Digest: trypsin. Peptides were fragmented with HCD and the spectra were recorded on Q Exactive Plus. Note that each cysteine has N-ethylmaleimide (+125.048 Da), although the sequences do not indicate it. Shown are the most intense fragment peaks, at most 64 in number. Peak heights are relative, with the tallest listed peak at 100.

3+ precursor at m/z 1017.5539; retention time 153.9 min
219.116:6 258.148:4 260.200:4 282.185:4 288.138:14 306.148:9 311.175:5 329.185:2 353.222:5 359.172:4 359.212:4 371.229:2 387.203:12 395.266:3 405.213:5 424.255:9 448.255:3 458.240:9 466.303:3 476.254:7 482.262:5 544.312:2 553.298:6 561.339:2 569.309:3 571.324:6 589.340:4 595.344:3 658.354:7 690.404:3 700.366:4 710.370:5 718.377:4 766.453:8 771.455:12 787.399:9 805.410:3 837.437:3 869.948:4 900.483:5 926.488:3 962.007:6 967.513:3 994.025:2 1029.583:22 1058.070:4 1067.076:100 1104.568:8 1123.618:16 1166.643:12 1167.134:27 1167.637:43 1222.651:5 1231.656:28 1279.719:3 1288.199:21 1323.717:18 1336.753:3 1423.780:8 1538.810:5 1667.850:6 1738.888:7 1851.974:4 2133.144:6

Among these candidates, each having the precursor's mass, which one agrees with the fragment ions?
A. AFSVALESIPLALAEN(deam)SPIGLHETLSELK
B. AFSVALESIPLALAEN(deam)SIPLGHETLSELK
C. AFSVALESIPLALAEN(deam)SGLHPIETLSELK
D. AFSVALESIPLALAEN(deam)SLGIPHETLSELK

Answer: C

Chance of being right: 0.99
Fragment ions: b2 (219.116) | y2 (260.200) | b3-H2O (288.138) | b3 (306.148) | y3-H2O (371.229) | b4-H2O (387.203) | int(IPLA) (395.266) | b4 (405.213) | a5 (448.255) | b5-H2O (458.240) | int(PLALA) (466.303) | b5 (476.254) | a6 (561.339) | b6-H2O (571.324) | b6 (589.340) | int(PLALAE) (595.344) | y6 (690.404) | b7-H2O (700.366) | b7 (718.377) | b8-H2O (787.399) | b8 (805.410) | y16++ (869.948) | b9-H2O (900.483) | y17++ (926.488) | y18++ (962.007) | y9 (1029.583) | y20-H2O++ (1058.070) | y20++ (1067.076) | y21++ (1123.618) | y10 (1166.643) | y22++ (1167.134) | y22++ iso1 (1167.637) | b24-H2O++ (1222.651) | b24++ (1231.656) | y11 (1279.719) | b25++ (1288.199) | y25++ (1323.717) | y12 (1336.753) | y13 (1423.780) | y14 (1538.810) | y15 (1667.850) | y16 (1738.888) | y17 (1851.974) | y20 (2133.144)